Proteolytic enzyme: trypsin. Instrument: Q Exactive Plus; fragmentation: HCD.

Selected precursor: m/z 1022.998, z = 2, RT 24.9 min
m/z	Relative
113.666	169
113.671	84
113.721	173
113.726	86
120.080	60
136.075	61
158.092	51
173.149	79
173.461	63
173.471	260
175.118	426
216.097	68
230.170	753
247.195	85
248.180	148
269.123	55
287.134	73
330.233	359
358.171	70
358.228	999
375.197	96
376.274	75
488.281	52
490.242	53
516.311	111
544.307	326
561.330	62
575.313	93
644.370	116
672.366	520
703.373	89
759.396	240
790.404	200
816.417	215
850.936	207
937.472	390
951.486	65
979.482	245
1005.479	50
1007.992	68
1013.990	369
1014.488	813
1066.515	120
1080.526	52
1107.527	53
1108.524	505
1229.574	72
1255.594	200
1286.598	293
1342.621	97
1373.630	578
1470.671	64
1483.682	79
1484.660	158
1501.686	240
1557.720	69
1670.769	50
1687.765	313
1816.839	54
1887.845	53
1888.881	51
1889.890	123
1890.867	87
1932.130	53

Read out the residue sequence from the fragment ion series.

Since the precursor at m/z 1022.998 has charge 2+, its neutral mass is 2043.981 Da.

y series, read from the C-terminus, starting from water plus a proton (19.018):
y1 175.118: +156.100 = R
y3 375.197: +200.079 = maybe A + E; order not shown
y4 488.281: +113.084 = L/I
y5 575.313: +87.032 = S
y6 703.373: +128.060 = Q
y7 790.404: +87.031 = S
y8 937.472: +147.068 = F
y9 1066.515: +129.043 = E
y10 1229.574: +163.059 = Y
y11 1286.598: +57.024 = G
y12 1373.630: +87.032 = S
y13 1501.686: +128.056 = Q
y14 1687.765: +186.079 = W
Step from the final y ion to the whole peptide (MH+): 357.22 = Q with the terminal +229.16

In the b series, reading runs from the N-terminus and begins at a proton (1.007):
b1 358.228: +357.221 = Q with the terminal +229.16
b2 544.307: +186.079 = W
b3 672.366: +128.059 = Q
b4 759.396: +87.030 = S
b5 816.417: +57.021 = G
b6 979.482: +163.065 = Y
b7 1108.524: +129.042 = E
b8 1255.594: +147.070 = F
b9 1342.621: +87.027 = S
b10 1470.671: +128.050 = Q
b11 1557.720: +87.049 = S

Combined: [+229.1629]-QWQSGYEFSQSL<200.079>R. These steps give only the mass of each gap. Mass does not tell L from I, so L stands for either.

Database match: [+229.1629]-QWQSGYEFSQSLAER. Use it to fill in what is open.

200.079: AE, 200.080 by calculation
Total: 2043.985 Da calculated, 2043.981 Da from the precursor.

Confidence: very strong
Peak identities:
358.23 b1
1014.49 parent-NH3 2+
230.17 cleaved tag
1373.63 y12
672.37 b3
1108.52 b7
175.12 y1
937.47 y8
1013.99 parent-H2O 2+
330.23 a1
544.31 b2
1687.77 y14
1286.60 y11
979.48 b6
759.40 b4
1501.69 y13
816.42 b5
790.40 y7
1255.59 b8
1484.66 y13-NH3
1066.52 y9
644.37 a3
516.31 a2
1342.62 b9
375.20 y3
575.31 y5
703.37 y6
1483.68 y13-H2O
287.13 y2-NH3
1229.57 y10
358.17 y3-NH3
1557.72 b11
216.10 int QS
951.49 a6
1470.67 b10
136.08 Imm-Y
120.08 Imm-F
488.28 y4
1080.53 a7
158.09 y1-NH3